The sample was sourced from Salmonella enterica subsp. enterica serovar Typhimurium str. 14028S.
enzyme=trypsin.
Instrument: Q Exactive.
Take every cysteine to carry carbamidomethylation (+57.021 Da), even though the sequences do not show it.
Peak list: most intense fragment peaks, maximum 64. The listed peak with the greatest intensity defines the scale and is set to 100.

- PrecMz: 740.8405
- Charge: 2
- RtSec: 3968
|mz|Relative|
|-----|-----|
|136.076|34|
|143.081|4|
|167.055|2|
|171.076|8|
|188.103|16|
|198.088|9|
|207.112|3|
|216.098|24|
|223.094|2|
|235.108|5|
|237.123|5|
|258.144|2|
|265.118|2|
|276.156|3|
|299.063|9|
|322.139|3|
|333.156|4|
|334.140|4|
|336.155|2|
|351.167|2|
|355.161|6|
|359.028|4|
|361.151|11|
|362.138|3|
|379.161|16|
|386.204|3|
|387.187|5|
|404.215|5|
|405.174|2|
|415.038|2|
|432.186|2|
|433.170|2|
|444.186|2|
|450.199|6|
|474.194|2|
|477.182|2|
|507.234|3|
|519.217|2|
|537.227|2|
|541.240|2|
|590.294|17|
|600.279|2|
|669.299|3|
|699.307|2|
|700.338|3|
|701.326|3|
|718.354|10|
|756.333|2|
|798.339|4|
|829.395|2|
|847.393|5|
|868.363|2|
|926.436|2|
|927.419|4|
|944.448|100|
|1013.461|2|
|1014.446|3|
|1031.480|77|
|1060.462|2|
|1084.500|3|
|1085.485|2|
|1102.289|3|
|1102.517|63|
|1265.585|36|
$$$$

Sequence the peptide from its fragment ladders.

Given a precursor m/z of 740.8405 and a charge of 2+, the neutral mass equals 1479.666 Da.

Beginning at water plus a proton (19.018), read the y ions from the C-terminus:
y2 276.156: +257.138 = a gap that could be E + K, or R + T
y3 404.215: +128.059 = Q
y4 590.294: +186.079 = W
y5 718.354: +128.060 = Q
y6 847.393: +129.039 = E
y7 944.448: +97.055 = P
y8 1031.480: +87.032 = S
y9 1102.517: +71.037 = A
y10 1265.585: +163.068 = Y
Gap between the last y ion and the whole peptide (MH+): 215.09 = a gap that could be N + T, or Q + S

b series, read from the N-terminus, starting from a proton (1.007):
b2 216.098: +215.091 = a gap that could be N + T, or Q + S
b3 379.161: +163.063 = Y
b4 450.199: +71.038 = A
b5 537.227: +87.028 = S

The steps fix [215.091]YASPEQWQ[257.138], where a mass stands for residues that they leave open.

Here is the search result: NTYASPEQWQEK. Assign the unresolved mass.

NT weighs 215.091, for the gap of 215.091.
EK weighs 257.138, for the gap of 257.138.
Its calculated mass is 1479.663 Da, and the precursor gives 1479.666.

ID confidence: firm, 99%
Fragment assignments: 136.076 [Imm-Y] | 188.103 [a2] | 198.088 [b2-H2O] | 207.112 [int(YA-CO)] | 216.098 [b2] | 235.108 [int(YA)] | 237.123 [int(TY-CO)] | 258.144 [y2-H2O] | 265.118 [int(TY)] | 276.156 [y2] | 322.139 [int(YAS)] | 336.155 [int(TYA)] | 351.167 [a3] | 355.161 [int(PEQ)] | 361.151 [b3-H2O] | 362.138 [b3-NH3] | 379.161 [b3] | 386.204 [y3-H2O] | 387.187 [y3-NH3] | 404.215 [y3] | 432.186 [b4-H2O] | 433.170 [b4-NH3] | 444.186 [int(EQW)] | 450.199 [b4] | 507.234 [y8-H2O^2+] | 519.217 [b5-H2O] | 537.227 [b5] | 541.240 [int(PEQW)] | 590.294 [y4] | 669.299 [int(PEQWQ)] | 700.338 [y5-H2O] | 701.326 [y5-NH3] | 718.354 [y5] | 798.339 [int(PEQWQE)] | 847.393 [y6] | 926.436 [y7-H2O] | 927.419 [y7-NH3] | 944.448 [y7] | 1013.461 [y8-H2O] | 1014.446 [y8-NH3] | 1031.480 [y8] | 1084.500 [y9-H2O] | 1085.485 [y9-NH3] | 1102.517 [y9] | 1265.585 [y10]